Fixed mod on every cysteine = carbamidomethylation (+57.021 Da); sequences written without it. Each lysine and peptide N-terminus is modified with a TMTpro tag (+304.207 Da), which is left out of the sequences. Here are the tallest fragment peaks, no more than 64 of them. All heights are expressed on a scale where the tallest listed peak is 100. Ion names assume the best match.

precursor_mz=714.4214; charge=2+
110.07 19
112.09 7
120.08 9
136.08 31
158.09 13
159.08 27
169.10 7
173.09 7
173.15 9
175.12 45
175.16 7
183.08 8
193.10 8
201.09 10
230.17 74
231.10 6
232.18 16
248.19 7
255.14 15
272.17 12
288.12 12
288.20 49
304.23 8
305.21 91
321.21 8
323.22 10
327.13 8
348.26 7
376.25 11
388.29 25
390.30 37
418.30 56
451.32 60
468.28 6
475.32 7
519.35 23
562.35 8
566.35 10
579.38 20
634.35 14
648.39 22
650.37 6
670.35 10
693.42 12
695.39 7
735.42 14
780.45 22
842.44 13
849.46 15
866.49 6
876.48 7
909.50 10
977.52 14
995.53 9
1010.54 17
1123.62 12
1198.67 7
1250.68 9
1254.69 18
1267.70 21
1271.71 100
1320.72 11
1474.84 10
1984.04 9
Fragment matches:
- y1, 451.32
- y2, 579.38
- y3, 693.42
- y4, 780.45
- y5, 909.50
- y6, 1010.54
- b1, 418.30
- b2, 519.35
- b3, 648.39
- b4, 735.42
- b5, 849.46
- b6, 977.52
- y2-NH3, 562.35
- a1, 390.30
- tag ion, 305.21
Top candidate: LTESNQK (confidence 0.99)
Theoretical neutral mass: 1426.8277 Da
Share of listed intensity explained: 35%
Species: Mus musculus
Neutral mass: 1426.828 Da
Residues the ladder does not order: none

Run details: The biological material was derived from Mus musculus. Experimental condition: material: chondrocytes; extract: total protein (unenriched); fraction: 06. Digestion: trypsin. The peptides were measured on Orbitrap Fusion Lumos.